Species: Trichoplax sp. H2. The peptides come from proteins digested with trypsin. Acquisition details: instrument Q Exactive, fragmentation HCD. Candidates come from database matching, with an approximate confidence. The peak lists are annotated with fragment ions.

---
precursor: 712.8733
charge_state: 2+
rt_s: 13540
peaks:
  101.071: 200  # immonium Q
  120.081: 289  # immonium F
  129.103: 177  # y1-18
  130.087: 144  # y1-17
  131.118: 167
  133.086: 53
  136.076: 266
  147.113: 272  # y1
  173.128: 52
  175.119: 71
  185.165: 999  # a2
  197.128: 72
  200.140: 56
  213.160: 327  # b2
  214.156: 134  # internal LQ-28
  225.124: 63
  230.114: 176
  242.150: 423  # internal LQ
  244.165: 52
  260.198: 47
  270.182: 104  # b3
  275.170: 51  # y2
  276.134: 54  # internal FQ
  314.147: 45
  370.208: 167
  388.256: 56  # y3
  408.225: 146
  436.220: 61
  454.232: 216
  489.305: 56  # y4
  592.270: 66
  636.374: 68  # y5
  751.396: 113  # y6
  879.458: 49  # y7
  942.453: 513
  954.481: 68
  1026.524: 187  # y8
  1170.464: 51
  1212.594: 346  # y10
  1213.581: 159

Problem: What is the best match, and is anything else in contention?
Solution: LVGEFQDFTLQK - near certain

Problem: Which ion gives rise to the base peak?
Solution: m/z 185.165 corresponds to a2, i.e. the first 2 residues (LV), charge 1+, minus CO.